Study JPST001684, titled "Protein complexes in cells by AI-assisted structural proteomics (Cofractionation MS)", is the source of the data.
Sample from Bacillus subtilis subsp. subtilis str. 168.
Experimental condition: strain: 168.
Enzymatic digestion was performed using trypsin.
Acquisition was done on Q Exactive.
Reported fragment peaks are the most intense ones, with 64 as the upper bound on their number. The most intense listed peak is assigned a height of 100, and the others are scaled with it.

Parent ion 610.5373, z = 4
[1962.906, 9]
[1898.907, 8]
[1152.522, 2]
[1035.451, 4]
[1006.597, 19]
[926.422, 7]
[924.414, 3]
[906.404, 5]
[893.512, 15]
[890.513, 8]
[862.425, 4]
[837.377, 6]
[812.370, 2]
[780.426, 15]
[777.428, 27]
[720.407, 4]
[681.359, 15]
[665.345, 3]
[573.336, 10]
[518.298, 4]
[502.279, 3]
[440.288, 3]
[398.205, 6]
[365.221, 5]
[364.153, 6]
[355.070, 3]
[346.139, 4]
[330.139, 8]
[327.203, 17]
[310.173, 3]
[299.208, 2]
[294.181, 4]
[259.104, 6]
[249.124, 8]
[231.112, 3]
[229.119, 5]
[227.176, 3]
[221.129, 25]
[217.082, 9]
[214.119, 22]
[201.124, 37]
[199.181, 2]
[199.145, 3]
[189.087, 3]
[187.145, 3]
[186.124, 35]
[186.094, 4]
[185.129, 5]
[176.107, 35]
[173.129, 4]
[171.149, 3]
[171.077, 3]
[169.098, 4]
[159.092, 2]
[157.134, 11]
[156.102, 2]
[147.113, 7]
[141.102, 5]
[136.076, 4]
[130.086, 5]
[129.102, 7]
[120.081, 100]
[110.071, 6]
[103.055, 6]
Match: FTDISSYRDVESLNM(+15.99)YHAFK
Confidence: firm
Calculated monoisotopic mass: 2438.1213 Da; Explained intensity: 36%; Organism: Bacillus subtilis; Neutral mass: 2438.120 Da
Peak identities: 120.08 imm(F), 221.13 a2, 1962.91 y16, 1898.91 y16-CH4SO, 249.12 b2, 147.11 y1, 129.10 y1-H2O, 926.42 y7, 364.15 b3, 110.07 imm(H), 130.09 y1-NH3, 365.22 y3, 862.43 y7-CH4SO, 136.08 imm(Y), 346.14 b3-H2O, 294.18 y2, 502.28 y4, 231.11 b2-H2O, 665.35 y5, 812.37 y6